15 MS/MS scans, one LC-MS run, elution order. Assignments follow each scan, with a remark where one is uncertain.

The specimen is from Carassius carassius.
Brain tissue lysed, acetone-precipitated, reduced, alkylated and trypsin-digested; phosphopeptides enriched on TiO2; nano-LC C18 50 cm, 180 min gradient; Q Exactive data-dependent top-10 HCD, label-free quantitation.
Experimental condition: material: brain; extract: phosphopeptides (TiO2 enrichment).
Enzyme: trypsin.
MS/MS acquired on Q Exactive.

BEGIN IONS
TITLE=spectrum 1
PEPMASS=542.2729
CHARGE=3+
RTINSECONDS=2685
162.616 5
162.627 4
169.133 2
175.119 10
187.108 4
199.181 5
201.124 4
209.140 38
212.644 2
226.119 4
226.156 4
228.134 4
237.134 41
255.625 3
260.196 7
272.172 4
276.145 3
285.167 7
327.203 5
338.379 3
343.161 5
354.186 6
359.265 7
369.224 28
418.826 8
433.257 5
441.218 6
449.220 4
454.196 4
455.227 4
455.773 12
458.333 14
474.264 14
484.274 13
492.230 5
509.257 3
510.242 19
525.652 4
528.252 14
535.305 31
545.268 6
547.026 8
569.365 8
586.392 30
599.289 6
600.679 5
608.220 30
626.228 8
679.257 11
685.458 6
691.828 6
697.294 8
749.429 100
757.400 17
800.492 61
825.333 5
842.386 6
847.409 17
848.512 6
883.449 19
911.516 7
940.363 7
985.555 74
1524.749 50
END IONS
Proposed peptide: RQS[Phospho]SSAQDVQVVLK
Conf.: more likely than not, 80%
Next best: RQSS[Phospho]SAQDVQVVLK (less likely, 15%)
Same sequence; the site is what is uncertain.
Assignments (best match):
mz,ion
800.492,y7
535.305,y10-NH3^2
586.392,y5
608.220,b5-H2O
458.333,y4
528.252,b5-H3PO4
455.773,y8-H2O^2
679.257,b6-H2O
626.228,b5
569.365,y5-NH3
359.265,y3
911.516,y8-NH3
285.167,b2
940.363,b8
260.196,y2
685.458,y6
599.289,b6-H3PO4
354.186,b3-H3PO4
441.218,b4-H3PO4
825.333,b7
327.203,int. VQV
343.161,int. QDV

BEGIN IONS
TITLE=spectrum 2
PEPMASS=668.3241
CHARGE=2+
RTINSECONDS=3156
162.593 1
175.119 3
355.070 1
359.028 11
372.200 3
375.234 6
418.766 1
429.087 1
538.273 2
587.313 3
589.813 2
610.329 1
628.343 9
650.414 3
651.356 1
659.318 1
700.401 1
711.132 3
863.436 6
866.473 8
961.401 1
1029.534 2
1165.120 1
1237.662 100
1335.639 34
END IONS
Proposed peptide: SQRPS[Phospho]LPDLSR
Conf.: almost certain, 99%
Assignments:
mz,ion
1335.639,precursor
866.473,y8-H3PO4
375.234,y3
863.436,b8-H3PO4
372.200,b3
587.313,y5
175.119,y1
538.273,b5-H3PO4
659.318,precursor-H2O^2
651.356,b6-H3PO4
700.401,y6
961.401,b8

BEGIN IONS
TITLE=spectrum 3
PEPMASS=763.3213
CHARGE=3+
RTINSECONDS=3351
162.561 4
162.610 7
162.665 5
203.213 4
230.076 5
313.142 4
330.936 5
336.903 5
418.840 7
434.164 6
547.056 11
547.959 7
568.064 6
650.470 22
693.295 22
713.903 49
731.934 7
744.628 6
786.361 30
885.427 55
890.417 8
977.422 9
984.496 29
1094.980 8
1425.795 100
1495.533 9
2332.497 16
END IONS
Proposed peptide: KQDGVEEVVNDSGAS[Phospho]PNAS[Phospho]PK
Conf.: more likely than not, 75%
Next best: KQDGVEEVVNDS[Phospho]GASPNAS[Phospho]PK (less likely, 10%)
Same sequence; the site is what is uncertain.
Assignments (best match):
mz,ion
885.427,b8
786.361,b7
984.496,b9
693.295,y6
977.422,y10-H3PO4
890.417,b18-H3PO4^2

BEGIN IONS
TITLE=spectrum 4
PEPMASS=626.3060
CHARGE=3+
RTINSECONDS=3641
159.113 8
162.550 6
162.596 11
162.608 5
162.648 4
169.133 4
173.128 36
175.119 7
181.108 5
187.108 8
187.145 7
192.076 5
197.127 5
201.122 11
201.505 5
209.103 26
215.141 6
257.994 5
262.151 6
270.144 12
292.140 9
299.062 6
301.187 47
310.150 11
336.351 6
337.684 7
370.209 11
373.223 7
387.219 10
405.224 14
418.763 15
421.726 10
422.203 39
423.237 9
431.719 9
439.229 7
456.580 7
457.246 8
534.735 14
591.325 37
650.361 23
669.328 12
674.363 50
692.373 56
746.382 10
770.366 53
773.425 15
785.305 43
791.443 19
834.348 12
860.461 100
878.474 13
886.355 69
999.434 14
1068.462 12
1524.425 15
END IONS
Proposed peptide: AHTLPATVSLTTESS[Phospho]PGK
Conf.: more likely than not, 80%
Next best: AHTLPATVSLTTES[Phospho]SPGK (less likely, 15%)
Same sequence; the site is what is uncertain.
Assignments (best match):
mz,ion
860.461,b9-H2O
886.355,y8
692.373,b7
674.363,b7-H2O
301.187,y3
785.305,y7
591.325,b6
173.128,int. TV-CO
209.103,b2
791.443,b8
773.425,b8-H2O
405.224,b4-H2O
999.434,y9
534.735,y10-H2O^2
878.474,b9
1068.462,y10-H2O
270.144,int. PAT
310.150,b3
370.209,y4-H3PO4
201.122,int. TV
387.219,b8-H2O^2
292.140,b3-H2O
423.237,b4
187.108,y2-NH3
187.145,int. TL-CO
337.684,b7-H2O^2
215.141,int. TL
181.108,a2
197.127,int. TL-H2O

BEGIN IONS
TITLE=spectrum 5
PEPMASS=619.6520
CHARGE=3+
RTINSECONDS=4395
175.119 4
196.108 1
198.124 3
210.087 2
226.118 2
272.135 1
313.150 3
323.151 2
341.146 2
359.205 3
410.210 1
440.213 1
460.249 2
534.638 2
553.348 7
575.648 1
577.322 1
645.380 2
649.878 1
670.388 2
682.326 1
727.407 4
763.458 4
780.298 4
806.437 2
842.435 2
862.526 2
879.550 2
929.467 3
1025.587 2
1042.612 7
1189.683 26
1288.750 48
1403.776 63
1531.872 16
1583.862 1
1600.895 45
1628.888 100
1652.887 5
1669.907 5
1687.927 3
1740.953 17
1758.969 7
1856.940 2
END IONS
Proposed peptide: AS[Phospho]SKDVFYVARPPLAR
Conf.: more likely than not, 65%
Next best: ASS[Phospho]KDVFYVARPPLAR (less likely, 30%)
Same sequence; the site is what is uncertain.
Assignments (best match):
mz,ion
1403.776,y12
1288.750,y11
1600.895,y14-H2O
1189.683,y10
1531.872,y13
1042.612,y9
553.348,y5
763.458,y7-NH3
175.119,y1
1687.927,y15-H3PO4
1856.940,precursor
1025.587,y9-NH3
862.526,y8-NH3
879.550,y8
410.210,int. VFY

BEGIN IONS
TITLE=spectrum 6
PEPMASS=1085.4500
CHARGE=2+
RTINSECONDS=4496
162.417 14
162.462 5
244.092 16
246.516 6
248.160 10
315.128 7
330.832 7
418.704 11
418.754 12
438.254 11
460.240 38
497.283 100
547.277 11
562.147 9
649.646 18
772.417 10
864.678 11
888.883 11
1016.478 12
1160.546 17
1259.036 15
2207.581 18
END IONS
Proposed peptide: DQAGDYEC[Carbamidomethyl]AAENDIASPDTK
Conf.: highly likely, 90%
Assignments:
mz,ion
460.240,y4
1160.546,y11
244.092,b2
547.277,y5
248.160,y2
315.128,b3

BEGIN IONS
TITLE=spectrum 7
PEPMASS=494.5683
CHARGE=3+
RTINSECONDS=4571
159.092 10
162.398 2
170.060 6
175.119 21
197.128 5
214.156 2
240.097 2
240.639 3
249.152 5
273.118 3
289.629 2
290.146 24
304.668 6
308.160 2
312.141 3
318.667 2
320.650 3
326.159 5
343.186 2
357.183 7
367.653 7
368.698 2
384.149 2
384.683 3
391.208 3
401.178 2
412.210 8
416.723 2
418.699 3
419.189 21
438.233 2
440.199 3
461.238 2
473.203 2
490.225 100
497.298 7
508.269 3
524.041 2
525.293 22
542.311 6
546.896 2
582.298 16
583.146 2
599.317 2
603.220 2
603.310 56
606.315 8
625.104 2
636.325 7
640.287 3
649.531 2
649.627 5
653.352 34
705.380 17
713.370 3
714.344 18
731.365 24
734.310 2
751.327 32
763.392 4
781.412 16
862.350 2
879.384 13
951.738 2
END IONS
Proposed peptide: WRS[Phospho]LQQLAEDR
Conf.: almost certain, 99%
Assignments:
mz,ion
490.225,y4
603.310,y5
653.352,b5-H3PO4
751.327,b5
731.365,y6
290.146,y2
525.293,b4-H3PO4
175.119,y1
419.189,y3
714.344,y6-NH3
781.412,b6-H3PO4
879.384,b6
159.092,imm. W
412.210,b3-H3PO4
357.183,y6-H2O^2
367.653,b5-NH3^2
326.159,b2-NH3
312.141,b4^2
391.208,b6-H3PO4^2
273.118,y2-NH3
440.199,b6^2
713.370,y6-H2O
862.350,b6-NH3
734.310,b5-NH3
343.186,b2
473.203,y4-NH3
401.178,y3-H2O
599.317,y10-H3PO4^2

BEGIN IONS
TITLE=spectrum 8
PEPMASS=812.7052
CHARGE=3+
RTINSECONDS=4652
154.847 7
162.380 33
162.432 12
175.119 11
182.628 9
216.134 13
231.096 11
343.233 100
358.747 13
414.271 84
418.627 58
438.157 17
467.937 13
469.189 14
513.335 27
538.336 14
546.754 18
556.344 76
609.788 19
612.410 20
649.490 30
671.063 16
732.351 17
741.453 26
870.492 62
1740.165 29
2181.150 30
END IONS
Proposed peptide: KLSVQPS[Phospho]DEDEEEEEVVAPVK
Conf.: highly likely, 85%
Assignments:
mz,ion
343.233,y3
414.271,y4
556.344,b5
870.492,y8
513.335,y5
741.453,y7
612.410,y6
538.336,b5-H2O

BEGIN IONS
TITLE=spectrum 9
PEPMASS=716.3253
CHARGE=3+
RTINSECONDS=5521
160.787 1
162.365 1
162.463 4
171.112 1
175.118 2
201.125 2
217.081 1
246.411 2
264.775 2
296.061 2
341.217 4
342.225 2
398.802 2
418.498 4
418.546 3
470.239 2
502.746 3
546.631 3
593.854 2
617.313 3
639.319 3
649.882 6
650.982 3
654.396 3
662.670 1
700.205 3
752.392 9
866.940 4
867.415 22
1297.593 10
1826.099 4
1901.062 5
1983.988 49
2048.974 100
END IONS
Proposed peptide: VAM[Oxidation]YREPS[Phospho]LHDLTEFSR
Conf.: more likely than not, 75%
Next best: VAM[Oxidation]Y[Phospho]REPSLHDLTEFSR (less likely, 15%)
Same sequence; the site is what is uncertain.
Assignments (best match):
mz,ion
867.415,y7
1297.593,b11-H3PO4
752.392,y6
502.746,y8^2
175.118,y1
171.112,b2

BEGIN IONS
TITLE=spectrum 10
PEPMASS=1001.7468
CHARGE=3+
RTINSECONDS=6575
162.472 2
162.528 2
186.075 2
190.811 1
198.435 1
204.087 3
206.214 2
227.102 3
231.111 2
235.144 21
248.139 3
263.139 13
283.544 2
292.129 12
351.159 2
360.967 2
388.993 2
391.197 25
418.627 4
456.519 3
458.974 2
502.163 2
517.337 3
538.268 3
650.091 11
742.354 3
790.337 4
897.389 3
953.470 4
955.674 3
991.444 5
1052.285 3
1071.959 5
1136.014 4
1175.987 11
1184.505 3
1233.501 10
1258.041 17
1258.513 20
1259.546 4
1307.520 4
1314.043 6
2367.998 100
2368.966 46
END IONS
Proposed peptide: VYQFPEC[Carbamidomethyl]DS[Phospho]DEEEEFKQMDKELK
Conf.: highly likely, 90%
Assignments:
mz,ion
2367.998,y19-H3PO4
2368.966,y18
391.197,b3
235.144,a2
1258.041,y20-H3PO4^2
263.139,b2
292.129,int. YQ
1233.501,y19^2
991.444,y16-H3PO4^2
1184.505,y19-H3PO4^2
538.268,b4
227.102,int. PE
517.337,y4
502.163,int. PEC[Carbamidomethyl]D

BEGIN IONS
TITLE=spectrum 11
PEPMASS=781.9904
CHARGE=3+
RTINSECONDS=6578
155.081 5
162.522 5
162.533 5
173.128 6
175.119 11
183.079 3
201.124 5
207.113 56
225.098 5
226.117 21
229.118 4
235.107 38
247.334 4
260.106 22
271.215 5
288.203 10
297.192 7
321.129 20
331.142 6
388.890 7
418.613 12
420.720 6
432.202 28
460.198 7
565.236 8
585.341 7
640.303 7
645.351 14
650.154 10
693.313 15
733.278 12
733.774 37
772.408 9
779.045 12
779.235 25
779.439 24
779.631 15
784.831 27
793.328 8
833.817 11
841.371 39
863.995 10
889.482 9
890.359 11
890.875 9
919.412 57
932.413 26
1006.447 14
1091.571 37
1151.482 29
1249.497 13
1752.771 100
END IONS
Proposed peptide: SFMQAIC[Carbamidomethyl]EKYS[Phospho]PENFPC[Carbamidomethyl]R
Conf.: almost certain, 99%
Assignments:
mz,ion
1752.771,y14-H3PO4
919.412,y7
207.113,a2
841.371,y13-H3PO4^2
235.107,b2
1151.482,y9-H3PO4
432.202,y3
784.831,y12-H3PO4^2
260.106,int. MQ
693.313,y5
1006.447,y16-H3PO4^2
833.817,y12^2
890.359,y13^2
175.119,y1
565.236,b5
640.303,y10-H3PO4^2
331.142,int. MQA

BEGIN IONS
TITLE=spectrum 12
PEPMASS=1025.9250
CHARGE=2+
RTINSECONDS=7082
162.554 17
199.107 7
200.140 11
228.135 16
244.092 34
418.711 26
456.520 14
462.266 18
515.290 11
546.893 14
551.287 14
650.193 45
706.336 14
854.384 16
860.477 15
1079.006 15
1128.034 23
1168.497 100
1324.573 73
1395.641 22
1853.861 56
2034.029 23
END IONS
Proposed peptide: NLNESAGVFS[Phospho]MDEDSLSR
Conf.: highly likely, 90%
Assignments:
mz,ion
1168.497,y10-H3PO4
1324.573,y12-H3PO4
244.092,int. NE
1395.641,y13-H3PO4
462.266,y4
228.135,b2
706.336,y6
200.140,a2

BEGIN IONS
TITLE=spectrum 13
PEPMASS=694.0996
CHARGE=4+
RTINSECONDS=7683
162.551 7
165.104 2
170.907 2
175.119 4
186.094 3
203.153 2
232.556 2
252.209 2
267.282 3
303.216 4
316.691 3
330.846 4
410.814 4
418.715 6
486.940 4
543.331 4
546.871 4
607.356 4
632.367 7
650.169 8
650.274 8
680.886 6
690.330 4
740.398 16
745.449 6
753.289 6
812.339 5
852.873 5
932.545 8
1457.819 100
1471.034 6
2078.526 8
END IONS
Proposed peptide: DGASGAHFS[Phospho]PPLVPFQSSSLRPAVLR
Conf.: about even, 45%
Next best: DGAS[Phospho]GAHFSPPLVPFQSSSLRPAVLR (less likely, 10%)
Same sequence; the site is what is uncertain.
Assignments (best match):
mz,ion
1457.819,y13
932.545,y17^2
680.886,y12^2
812.339,b9-H3PO4
543.331,y10^2
607.356,y11^2
175.119,y1

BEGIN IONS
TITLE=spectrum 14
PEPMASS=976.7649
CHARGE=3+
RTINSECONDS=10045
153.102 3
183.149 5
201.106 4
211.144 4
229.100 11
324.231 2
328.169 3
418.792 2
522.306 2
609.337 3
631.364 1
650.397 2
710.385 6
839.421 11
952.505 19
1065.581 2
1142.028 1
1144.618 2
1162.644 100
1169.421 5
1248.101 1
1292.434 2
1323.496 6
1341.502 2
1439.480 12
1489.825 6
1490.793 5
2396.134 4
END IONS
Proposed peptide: ATS[Phospho]PSC[Carbamidomethyl]SDYENFPMVPILETSYLAR
Conf.: about even, 50%
Next best: ATSPS[Phospho]C[Carbamidomethyl]SDYENFPMVPILETSYLAR (less likely, 15%); ATSPSC[Carbamidomethyl]S[Phospho]DYENFPMVPILETSYLAR (less likely, 10%); AT[Phospho]SPSC[Carbamidomethyl]SDYENFPMVPILETSYLAR (less likely, 10%)
Same sequence; the site is what is uncertain.
Assignments (best match):
mz,ion
1162.644,y10
952.505,y8
1439.480,b12
839.421,y7
229.100,int. PM
710.385,y6
1489.825,y13
183.149,int. PI-CO
211.144,int. PI
201.106,int. PM-CO
328.169,int. PMV
609.337,y5
1065.581,y9
1341.502,b12-H3PO4
522.306,y4
1144.618,y10-H2O
1292.434,b11
324.231,int. PIL
631.364,y11^2

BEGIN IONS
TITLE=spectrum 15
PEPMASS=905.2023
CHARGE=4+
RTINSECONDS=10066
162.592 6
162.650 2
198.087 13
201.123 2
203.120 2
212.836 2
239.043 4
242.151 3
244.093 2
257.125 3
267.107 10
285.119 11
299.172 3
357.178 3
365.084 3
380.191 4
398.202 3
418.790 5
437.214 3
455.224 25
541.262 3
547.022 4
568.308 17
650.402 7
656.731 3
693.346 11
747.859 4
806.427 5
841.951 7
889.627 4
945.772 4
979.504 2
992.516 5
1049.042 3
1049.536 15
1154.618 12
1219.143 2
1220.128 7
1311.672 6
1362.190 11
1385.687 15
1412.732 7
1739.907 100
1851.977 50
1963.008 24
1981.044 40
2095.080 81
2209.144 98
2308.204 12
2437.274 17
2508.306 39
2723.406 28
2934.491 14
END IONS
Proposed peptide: S[Phospho]AGSLGLQTSQAEVLDQLGALIHC[Carbamidomethyl]VSELREEVK
Conf.: almost certain, 98%
Assignments:
mz,ion
1739.907,y15
2209.144,y19
1981.044,y17
2508.306,y22
2723.406,y24
455.224,b6-H3PO4
2437.274,y21
568.308,b7-H3PO4
1385.687,y11
2934.491,y26-H2O
198.087,b3-H3PO4
2308.204,y20
1154.618,y20^2
285.119,b4-H3PO4
1362.190,y24^2
693.346,y11^2
1412.732,y25^2
841.951,y14^2
1311.672,b14-H3PO4
806.427,y13^2
239.043,b2
299.172,int. GLQ
242.151,int. LQ
365.084,b4-H2O
398.202,b5-H3PO4
357.178,int. LDQ
244.093,int. DQ
201.123,int. SL
1219.143,y21^2